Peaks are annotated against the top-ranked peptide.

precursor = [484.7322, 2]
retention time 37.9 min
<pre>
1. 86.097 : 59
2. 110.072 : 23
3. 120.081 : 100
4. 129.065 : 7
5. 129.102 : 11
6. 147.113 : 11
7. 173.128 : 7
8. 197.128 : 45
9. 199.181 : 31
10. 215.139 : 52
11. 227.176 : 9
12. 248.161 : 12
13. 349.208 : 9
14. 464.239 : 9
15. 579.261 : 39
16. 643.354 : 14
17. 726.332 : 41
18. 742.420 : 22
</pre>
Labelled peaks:
- y1 +K, 147.113
- y2 +T, 248.161
- y3 +T, 349.208
- y4 +D, 464.239
- y5 +D, 579.261
- y6 +F, 726.332
- y1-H2O, 129.102
- a2, 215.139
- imm L/I, 86.097
- imm F, 120.081
First choice: EIFDDTTK
Confidence: 99%
Other possibilities: nothing close
Mods: none | Monoisotopic mass: 967.4498 Da | Precursor mass error: +0.0 ppm | Intensity explained: 68% | Neutral mass: 967.450 Da

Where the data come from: The sample is from Microbacterium sp. Sample details: strain: Viu2A. Digestion protease: trypsin. The measurements were made on Q Exactive HF.